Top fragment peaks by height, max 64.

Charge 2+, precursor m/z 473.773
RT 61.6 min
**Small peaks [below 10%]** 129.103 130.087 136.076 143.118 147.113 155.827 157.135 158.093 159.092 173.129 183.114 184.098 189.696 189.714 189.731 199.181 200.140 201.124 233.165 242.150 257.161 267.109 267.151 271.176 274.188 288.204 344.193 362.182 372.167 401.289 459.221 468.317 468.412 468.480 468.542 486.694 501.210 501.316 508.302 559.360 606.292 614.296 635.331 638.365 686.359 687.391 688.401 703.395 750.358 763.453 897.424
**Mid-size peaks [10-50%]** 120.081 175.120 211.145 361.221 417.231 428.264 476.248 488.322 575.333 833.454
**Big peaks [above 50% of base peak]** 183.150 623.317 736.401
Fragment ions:
y1	175.120
y2	274.188
y3	361.221
y4	476.248
y5	623.317
y6	736.401
y7	833.454
y7++	417.231
b2	211.145
y1-NH3	158.093
y2-NH3	257.161
y3-NH3	344.193
y4-NH3	459.221
y5-NH3	606.292
a2	183.150
imm F	120.081
Call: LPLFDSVR (99%)
Monoisotopic mass: 945.5284 Da
Bonds covered: 7 of 7
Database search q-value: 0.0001
Source protein: Integrator complex subunit 1 (INTS1, Q8N201)
Residues: 1036-1043
Protein's organism: Homo sapiens
Neutral mass: 945.531 Da
Order not shown by the fragments: none

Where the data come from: The sample originates from Homo sapiens. Digestion of the proteins employed trypsin. Tandem mass spectra were obtained on Q Exactive HF by means of HCD fragmentation.